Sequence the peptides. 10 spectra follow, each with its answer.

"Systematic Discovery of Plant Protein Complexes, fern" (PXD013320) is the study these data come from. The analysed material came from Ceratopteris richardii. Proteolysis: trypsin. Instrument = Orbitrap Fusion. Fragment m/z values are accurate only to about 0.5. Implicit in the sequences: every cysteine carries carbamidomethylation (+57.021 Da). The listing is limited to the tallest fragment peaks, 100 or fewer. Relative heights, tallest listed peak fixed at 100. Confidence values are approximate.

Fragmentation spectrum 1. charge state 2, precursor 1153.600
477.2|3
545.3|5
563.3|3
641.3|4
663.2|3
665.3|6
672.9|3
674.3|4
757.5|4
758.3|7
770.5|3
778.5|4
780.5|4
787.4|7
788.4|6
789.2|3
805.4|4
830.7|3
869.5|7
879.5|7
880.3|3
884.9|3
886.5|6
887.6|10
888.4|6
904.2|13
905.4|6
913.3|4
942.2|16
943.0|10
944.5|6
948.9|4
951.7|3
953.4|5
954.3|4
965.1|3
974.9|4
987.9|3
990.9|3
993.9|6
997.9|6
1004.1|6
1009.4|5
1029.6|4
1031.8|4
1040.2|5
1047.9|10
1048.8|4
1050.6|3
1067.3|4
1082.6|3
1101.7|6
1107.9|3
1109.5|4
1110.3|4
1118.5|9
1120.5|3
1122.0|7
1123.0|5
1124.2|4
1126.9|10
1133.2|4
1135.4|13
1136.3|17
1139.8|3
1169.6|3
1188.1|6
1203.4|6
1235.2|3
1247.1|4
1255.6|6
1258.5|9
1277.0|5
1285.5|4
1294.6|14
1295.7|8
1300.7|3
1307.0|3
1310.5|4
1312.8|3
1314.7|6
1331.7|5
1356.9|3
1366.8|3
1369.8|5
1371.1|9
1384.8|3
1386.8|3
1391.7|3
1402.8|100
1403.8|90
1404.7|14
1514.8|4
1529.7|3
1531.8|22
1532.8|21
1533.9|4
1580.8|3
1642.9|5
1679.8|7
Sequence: LVSVDNFEPGQQLTIEELFK [99%]
Monoisotopic mass: 2305.1842 Da
Share of listed intensity explained: 44%
Annotation: {"y5": 665.3, "y6": 778.5, "y7": 879.5, "y9": 1120.5, "y12": 1402.8, "y13": 1531.8, "y18^2+": 1047.9, "b8": 904.2, "b12": 1314.7, "y12-H2O": 1384.8, "y13-NH3": 1514.8, "b7-H2O": 757.5, "b7-NH3": 758.3, "b8-H2O": 886.5, "b8-NH3": 887.6, "b11-NH3": 1169.6, "y7 isotope": 880.3, "b8-NH3 isotope": 888.4, "y12 isotope": 1403.8, "y13 isotope": 1532.8}

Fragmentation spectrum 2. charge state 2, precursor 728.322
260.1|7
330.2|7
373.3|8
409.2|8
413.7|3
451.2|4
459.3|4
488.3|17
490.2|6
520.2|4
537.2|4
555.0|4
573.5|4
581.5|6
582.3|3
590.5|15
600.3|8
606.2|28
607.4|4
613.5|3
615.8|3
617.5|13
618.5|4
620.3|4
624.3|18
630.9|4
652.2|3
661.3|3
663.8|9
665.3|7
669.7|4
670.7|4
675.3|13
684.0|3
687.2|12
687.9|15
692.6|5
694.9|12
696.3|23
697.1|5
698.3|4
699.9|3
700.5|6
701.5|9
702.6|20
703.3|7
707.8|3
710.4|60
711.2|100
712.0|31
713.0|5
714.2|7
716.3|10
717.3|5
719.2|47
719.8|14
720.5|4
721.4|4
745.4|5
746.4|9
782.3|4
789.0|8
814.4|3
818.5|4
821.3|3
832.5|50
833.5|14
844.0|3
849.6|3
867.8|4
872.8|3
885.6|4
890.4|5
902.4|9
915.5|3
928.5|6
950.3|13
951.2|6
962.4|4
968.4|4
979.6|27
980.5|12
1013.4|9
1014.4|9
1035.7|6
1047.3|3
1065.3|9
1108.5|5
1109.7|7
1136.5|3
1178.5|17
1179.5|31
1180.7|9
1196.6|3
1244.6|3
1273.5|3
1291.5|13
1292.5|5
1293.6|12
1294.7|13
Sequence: EM(ox)AEM(ox)SQEDILK [99%]
Monoisotopic mass: 1454.6269 Da
Share of listed intensity explained: 48%
Annotation: {"y3": 373.3, "y4": 488.3, "y5": 617.5, "y6": 745.4, "y7": 832.5, "y8": 979.6, "y9": 1108.5, "y10": 1179.5, "y10^2+": 590.5, "y11^2+": 663.8, "b5": 624.3, "b6": 711.2, "b8": 968.4, "b10": 1196.6, "y5-NH3": 600.3, "y7-H2O": 814.4, "b3-H2O": 330.2, "b4-H2O": 459.3, "b5-H2O": 606.2, "b7-H2O": 821.3, "b8-H2O": 950.3, "b9-H2O": 1065.3, "b10-H2O": 1178.5, "b11-H2O": 1291.5, "prec-H2O^2+": 719.2, "b5-H2O isotope": 607.4, "y5 isotope": 618.5, "y7 isotope": 833.5, "y8 isotope": 980.5}

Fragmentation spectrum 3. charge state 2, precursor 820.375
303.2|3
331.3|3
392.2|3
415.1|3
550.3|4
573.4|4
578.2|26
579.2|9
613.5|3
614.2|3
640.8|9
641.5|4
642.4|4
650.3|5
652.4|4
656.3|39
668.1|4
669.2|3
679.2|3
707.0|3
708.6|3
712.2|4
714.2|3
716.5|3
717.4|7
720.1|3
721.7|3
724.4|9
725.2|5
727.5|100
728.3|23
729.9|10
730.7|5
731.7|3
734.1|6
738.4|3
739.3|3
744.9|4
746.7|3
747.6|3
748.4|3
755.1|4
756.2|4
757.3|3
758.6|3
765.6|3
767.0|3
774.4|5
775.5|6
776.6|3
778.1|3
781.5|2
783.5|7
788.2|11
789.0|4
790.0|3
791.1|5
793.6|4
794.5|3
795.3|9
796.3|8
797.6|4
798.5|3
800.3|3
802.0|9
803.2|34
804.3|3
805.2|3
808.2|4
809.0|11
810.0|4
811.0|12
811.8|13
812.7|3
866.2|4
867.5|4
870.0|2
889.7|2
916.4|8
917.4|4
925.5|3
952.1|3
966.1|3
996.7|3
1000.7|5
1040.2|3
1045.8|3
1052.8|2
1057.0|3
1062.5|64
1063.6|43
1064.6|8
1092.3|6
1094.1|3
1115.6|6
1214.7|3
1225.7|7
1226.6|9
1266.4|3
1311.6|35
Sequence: GEPMYPVAAGTEFDR [98%]
Monoisotopic mass: 1638.7348 Da
Share of listed intensity explained: 38%
Annotation: {"y6": 724.4, "y7": 795.3, "y10": 1062.5, "y13^2+": 727.5, "b4": 415.1, "b5": 578.2, "b7": 774.4, "b9": 916.4, "y5-NH3": 650.3, "a5": 550.3, "b5 isotope": 579.2, "y6 isotope": 725.2, "b9 isotope": 917.4, "y10 isotope": 1063.6}

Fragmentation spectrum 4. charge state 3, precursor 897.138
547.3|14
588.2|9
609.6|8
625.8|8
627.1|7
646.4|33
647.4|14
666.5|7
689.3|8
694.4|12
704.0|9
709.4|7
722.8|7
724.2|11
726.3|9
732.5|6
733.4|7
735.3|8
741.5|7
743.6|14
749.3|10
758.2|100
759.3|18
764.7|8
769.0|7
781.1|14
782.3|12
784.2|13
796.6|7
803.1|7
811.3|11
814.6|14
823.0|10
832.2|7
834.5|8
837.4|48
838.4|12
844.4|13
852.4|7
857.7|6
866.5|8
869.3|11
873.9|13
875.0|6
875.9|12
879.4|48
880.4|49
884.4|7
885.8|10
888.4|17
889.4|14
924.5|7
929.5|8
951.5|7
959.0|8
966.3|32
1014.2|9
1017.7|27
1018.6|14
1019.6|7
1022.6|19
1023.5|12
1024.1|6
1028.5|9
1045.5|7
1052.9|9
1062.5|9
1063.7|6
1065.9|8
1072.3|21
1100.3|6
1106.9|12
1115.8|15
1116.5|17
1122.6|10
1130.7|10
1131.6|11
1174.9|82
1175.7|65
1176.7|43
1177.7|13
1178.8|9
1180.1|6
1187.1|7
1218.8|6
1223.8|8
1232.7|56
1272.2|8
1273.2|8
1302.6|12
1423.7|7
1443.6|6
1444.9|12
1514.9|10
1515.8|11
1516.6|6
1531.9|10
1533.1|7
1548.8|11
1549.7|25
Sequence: LLDPPLHEFLPDGDLEEIVSELAK [99%]
Monoisotopic mass: 2688.3898 Da
Share of listed intensity explained: 38%
Annotation: {"y5": 547.3, "y6": 646.4, "y9": 1017.7, "y10": 1130.7, "y12": 1302.6, "y13^2+": 709.4, "y14": 1514.9, "y14^2+": 758.2, "y15^2+": 814.6, "y21^2+": 1174.9, "b9": 1062.5, "b12^2+": 694.4, "b13": 1444.9, "b15^2+": 837.4, "b17^2+": 966.3, "b18^2+": 1022.6, "b19^2+": 1072.3, "b20^2+": 1115.8, "b21^2+": 1180.1, "b23^2+": 1272.2, "y7-H2O": 741.5, "y8 or y16^2+": 888.4, "y6 isotope": 647.4, "y9 isotope": 1018.6, "b9 isotope": 1063.7, "y14 isotope": 1515.8}

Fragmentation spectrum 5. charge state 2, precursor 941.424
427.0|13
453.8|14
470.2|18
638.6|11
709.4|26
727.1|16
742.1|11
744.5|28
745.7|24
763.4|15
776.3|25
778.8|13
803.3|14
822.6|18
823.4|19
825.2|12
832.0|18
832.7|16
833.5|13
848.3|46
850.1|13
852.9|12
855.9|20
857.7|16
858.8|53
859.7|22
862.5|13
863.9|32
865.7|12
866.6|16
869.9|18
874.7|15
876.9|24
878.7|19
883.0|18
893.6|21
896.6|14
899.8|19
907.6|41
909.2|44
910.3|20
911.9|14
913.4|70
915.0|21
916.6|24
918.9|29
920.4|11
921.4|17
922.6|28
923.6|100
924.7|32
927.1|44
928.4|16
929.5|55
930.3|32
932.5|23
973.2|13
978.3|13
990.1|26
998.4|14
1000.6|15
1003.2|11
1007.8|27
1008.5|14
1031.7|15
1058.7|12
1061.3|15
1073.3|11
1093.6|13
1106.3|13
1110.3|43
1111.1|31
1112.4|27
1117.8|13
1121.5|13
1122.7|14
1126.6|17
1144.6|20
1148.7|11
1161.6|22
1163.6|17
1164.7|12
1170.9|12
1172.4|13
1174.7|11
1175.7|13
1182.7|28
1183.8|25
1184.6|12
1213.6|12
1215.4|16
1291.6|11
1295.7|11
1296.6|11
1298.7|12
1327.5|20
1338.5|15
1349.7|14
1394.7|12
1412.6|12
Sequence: WPWDDGTDSLTTAFNR [90%]
Monoisotopic mass: 1880.8329 Da
Share of listed intensity explained: 13%
Annotation: {"y6": 709.4, "y7": 822.6, "y8": 909.2, "y11": 1182.7, "y13": 1412.6, "y15^2+": 848.3, "b3": 470.2, "prec-H2O^2+": 932.5, "y8 isotope": 910.3, "y11 isotope": 1183.8}

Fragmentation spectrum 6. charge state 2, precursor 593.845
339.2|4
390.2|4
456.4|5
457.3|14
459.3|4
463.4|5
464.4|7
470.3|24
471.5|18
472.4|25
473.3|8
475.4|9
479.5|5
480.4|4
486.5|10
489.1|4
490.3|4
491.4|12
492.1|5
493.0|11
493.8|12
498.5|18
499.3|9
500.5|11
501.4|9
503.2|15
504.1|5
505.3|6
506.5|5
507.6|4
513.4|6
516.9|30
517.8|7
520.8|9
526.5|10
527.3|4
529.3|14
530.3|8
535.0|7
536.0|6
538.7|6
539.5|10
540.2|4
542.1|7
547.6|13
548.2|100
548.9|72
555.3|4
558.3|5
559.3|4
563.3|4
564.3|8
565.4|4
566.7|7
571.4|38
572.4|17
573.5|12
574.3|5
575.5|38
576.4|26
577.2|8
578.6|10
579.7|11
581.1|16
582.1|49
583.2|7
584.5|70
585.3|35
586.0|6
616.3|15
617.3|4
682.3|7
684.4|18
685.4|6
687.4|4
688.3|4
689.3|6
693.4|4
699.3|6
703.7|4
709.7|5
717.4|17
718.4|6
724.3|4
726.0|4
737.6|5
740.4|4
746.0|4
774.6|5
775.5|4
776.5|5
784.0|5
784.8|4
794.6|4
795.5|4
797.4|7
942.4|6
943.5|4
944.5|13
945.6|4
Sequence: LEFILTPTPR [98%]
Monoisotopic mass: 1185.6758 Da
Share of listed intensity explained: 23%
Annotation: {"y4": 470.3, "y5": 571.4, "y6": 684.4, "y7": 797.4, "y8": 944.5, "b3": 390.2, "b4": 503.2, "b5": 616.3, "b6": 717.4, "b6-H2O": 699.3, "prec-H2O^2+": 584.5, "b4 isotope": 504.1, "y5 isotope": 572.4, "b5 isotope": 617.3, "y6 isotope": 685.4, "b6 isotope": 718.4, "y8 isotope": 945.6}

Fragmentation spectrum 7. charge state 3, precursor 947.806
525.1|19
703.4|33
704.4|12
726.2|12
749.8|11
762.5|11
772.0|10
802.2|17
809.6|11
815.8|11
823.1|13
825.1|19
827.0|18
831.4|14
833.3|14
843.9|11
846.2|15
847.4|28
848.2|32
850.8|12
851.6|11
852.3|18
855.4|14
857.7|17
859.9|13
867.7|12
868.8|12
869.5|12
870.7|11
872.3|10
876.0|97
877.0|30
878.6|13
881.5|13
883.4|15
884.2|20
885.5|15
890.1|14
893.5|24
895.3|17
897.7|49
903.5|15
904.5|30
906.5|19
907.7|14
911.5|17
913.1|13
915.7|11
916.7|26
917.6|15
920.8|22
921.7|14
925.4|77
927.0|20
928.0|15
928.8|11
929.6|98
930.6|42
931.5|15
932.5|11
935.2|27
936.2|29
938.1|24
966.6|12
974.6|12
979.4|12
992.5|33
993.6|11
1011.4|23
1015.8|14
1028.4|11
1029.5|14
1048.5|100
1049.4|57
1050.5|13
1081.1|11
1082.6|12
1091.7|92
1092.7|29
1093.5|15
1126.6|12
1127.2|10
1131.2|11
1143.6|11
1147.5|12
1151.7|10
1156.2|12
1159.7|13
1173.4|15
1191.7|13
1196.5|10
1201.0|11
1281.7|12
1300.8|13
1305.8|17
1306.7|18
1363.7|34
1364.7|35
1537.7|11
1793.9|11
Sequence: IQPPTNELVVPYDDLVPVSEDSSEAK [90%]
Monoisotopic mass: 2840.3967 Da
Share of listed intensity explained: 33%
Annotation: {"y8": 852.3, "y10": 1048.5, "y11": 1147.5, "y16^2+": 876.0, "y17^2+": 925.4, "y24^2+": 1300.8, "y25^2+": 1364.7, "b8": 893.5, "b9": 992.5, "b10": 1091.7, "b15^2+": 848.2, "b16": 1793.9, "b16^2+": 897.7, "b7-H2O": 762.5, "b9 isotope": 993.6, "y10 isotope": 1049.4, "b10 isotope": 1092.7}

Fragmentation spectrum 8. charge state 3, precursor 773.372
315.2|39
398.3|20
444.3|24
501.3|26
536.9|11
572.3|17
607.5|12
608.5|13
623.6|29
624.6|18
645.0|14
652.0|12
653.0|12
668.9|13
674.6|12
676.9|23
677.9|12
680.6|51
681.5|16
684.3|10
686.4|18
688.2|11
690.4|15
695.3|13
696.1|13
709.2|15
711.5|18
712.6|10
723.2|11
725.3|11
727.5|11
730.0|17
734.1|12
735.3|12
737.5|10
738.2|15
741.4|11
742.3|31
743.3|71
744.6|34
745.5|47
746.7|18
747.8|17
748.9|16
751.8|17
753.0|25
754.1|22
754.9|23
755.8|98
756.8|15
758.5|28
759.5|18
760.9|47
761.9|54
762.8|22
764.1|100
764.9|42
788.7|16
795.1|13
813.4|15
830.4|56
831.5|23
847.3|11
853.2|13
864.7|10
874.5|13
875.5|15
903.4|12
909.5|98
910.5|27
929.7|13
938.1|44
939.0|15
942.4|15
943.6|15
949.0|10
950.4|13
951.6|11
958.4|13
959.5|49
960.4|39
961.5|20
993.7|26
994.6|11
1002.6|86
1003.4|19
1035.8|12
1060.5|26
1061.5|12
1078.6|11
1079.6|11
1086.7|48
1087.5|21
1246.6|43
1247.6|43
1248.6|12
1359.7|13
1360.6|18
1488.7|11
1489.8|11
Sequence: LGINPIM(ox)M(ox)SAGELESGNAGEPAK [99%]
Monoisotopic mass: 2317.0930 Da
Share of listed intensity explained: 35%
Annotation: {"y3": 315.2, "y4": 444.3, "y5": 501.3, "y6": 572.3, "y7": 686.4, "y8": 743.3, "y9": 830.4, "y10": 959.5, "y11^2+": 536.9, "b4": 398.3, "b6": 608.5, "b10": 1060.5, "b12": 1246.6, "b13": 1359.7, "b13^2+": 680.6, "b14": 1488.7, "b18^2+": 909.5, "b19^2+": 938.1, "b20^2+": 1002.6, "b22^2+": 1086.7, "y8-H2O": 725.3, "y9-NH3": 813.4, "y9 isotope": 831.5, "b10 isotope": 1061.5, "b14 isotope": 1489.8}

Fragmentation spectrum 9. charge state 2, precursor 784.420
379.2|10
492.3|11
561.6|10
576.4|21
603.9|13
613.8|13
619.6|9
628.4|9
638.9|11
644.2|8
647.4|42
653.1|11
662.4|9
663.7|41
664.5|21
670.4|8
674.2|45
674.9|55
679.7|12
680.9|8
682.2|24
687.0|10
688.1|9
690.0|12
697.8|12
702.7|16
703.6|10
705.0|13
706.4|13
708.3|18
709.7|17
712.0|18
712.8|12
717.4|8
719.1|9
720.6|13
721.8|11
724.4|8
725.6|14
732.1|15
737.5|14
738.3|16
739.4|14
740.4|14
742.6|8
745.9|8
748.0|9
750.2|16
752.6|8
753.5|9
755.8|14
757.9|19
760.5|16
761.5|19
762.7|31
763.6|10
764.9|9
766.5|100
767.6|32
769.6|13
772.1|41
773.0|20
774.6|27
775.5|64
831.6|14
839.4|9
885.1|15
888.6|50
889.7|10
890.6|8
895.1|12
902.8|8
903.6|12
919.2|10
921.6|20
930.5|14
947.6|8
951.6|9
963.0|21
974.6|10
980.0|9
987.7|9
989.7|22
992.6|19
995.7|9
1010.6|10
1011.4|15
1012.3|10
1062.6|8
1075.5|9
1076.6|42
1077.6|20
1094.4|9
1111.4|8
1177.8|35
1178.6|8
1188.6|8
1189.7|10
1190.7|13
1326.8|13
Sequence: GSFVTSTGALATLSGAK [99%]
Monoisotopic mass: 1566.8253 Da
Share of listed intensity explained: 27%
Annotation: {"y6": 576.4, "y7": 647.4, "y8": 760.5, "y9": 831.6, "y10": 888.6, "y11": 989.7, "y12": 1076.6, "y13": 1177.8, "y14^2+": 638.9, "b5": 492.3, "b8": 737.5, "b10": 921.6, "b11": 992.6, "y8-H2O": 742.6, "b7-H2O": 662.4, "b11-H2O": 974.6, "b13-H2O": 1188.6, "prec-H2O^2+": 775.5, "y10 isotope": 889.7, "y12 isotope": 1077.6, "y13 isotope": 1178.6}

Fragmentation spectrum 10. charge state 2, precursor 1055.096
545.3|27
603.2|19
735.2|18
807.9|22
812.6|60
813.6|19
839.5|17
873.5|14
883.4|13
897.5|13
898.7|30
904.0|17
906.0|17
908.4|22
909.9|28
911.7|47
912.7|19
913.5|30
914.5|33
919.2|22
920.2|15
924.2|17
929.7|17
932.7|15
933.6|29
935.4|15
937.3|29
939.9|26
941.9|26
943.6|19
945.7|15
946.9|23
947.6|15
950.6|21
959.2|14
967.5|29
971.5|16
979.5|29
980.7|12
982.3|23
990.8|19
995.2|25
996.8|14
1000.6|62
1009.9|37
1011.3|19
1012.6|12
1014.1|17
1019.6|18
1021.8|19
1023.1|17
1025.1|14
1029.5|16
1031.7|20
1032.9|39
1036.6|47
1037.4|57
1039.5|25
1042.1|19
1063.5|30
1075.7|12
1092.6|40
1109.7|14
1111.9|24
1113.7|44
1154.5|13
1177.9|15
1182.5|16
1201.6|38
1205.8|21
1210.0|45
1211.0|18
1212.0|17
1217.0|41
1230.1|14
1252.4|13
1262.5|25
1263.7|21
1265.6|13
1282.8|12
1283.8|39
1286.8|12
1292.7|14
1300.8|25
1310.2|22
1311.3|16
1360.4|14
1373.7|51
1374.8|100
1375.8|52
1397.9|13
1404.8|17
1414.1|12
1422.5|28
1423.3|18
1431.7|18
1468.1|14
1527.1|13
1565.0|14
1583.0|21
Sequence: QVWIGQNGLLSTPAVSAVIR [99%]
Monoisotopic mass: 2108.1742 Da
Share of listed intensity explained: 18%
Annotation: {"y5": 545.3, "y8": 812.6, "y9": 913.5, "y10": 1000.6, "y11": 1113.7, "y13": 1283.8, "y14": 1397.9, "y16": 1583.0, "b8": 883.4, "b10": 1109.7, "b9-NH3": 979.5, "b10-NH3": 1092.6, "y8 isotope": 813.6, "b9-NH3 isotope": 980.7}